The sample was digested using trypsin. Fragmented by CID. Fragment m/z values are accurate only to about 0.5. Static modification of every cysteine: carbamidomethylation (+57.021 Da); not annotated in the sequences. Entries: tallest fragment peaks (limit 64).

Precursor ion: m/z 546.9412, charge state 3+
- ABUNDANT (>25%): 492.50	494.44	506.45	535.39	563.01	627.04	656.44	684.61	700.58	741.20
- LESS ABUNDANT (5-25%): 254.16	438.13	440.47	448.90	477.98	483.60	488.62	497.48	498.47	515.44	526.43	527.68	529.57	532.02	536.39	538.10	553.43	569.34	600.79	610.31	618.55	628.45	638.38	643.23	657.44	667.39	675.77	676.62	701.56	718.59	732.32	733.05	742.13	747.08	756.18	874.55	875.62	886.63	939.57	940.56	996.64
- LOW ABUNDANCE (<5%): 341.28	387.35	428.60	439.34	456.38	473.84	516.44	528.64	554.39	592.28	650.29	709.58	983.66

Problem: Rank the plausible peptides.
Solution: GTIDQIDKTNNTYR (secure)

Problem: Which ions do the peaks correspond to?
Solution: 684.61 (y11 2+), 741.20 (y12 2+), 494.44 (y12 3+), 563.01 (y9 2+), 627.04 (y10 2+), 506.45 (y8 2+), 515.44 (b5), 448.90 (y7 2+), 667.39 (y5), 254.16 (b3-H2O), 553.43 (y4), 628.45 (b6), 610.31 (b6-H2O), 733.05 (b13 2+), 600.79 (b11 2+), 387.35 (b4), 516.44 (b5 iso1), 650.29 (y5-NH3), 554.39 (y4 iso1)

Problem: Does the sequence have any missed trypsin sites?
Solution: 1 in total, after K8.

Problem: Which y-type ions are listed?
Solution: y4, y5, y7, y8, y9, y10, y11 and y12.

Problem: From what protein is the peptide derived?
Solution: Clumping factor A (clfA, Q53653), residues 382 to 395.

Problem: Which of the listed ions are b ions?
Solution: b4, b5, b6, b11 and b13.